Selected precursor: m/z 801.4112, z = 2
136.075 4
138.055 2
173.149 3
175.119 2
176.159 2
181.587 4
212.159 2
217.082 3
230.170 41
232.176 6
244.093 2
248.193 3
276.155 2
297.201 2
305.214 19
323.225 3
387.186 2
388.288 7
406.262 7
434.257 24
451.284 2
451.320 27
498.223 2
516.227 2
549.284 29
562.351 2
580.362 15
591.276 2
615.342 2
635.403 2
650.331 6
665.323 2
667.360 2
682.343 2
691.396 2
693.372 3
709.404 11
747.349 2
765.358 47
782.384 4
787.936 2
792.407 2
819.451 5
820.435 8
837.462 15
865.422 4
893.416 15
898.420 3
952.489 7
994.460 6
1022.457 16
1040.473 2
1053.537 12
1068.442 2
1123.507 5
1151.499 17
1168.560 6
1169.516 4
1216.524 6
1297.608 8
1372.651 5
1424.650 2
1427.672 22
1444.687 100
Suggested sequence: (tmtpro)-EDTDQEEK(tmtpro) - 99%
Modified residues: a TMTpro tag on the N-terminus and a TMTpro tag on K8; Calculated monoisotopic mass: 1600.8077 Da; Mass error: +0.1 ppm; Backbone bonds with an ion: 7 of 7; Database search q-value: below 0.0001; Protein: PC4 and SFRS1-interacting protein (Psip1, Q99JF8); Protein positions: 120-127; Taxon: Mus musculus; Neutral mass: 1600.808 Da; Stretches of unproven order: none
Matched peaks: [(217.082, "int(DT)"), (244.093, "int(DQ)"), (305.214, "tag ion"), (406.262, "a1+"), (434.257, "b1+"), (451.320, "y1+"), (549.284, "b2+"), (562.351, "y2-H2O+"), (580.362, "y2+"), (650.331, "b3+"), (691.396, "y3-H2O+"), (709.404, "y3+"), (747.349, "b4-H2O+"), (765.358, "b4+"), (792.407, "parent-H2O++"), (819.451, "y4-H2O+"), (820.435, "y4-NH3+"), (837.462, "y4+"), (865.422, "a5+"), (893.416, "b5+"), (952.489, "y5+"), (994.460, "a6+"), (1022.457, "b6+"), (1053.537, "y6+"), (1123.507, "a7+"), (1151.499, "b7+"), (1168.560, "y7+")]

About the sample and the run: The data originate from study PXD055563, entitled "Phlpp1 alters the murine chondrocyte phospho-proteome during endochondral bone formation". The sample originates from Mus musculus. Sample details: material: chondrocytes; extract: total protein (unenriched); fraction: 05. Digestion: trypsin. Measurements were performed with Orbitrap Fusion Lumos as the instrument.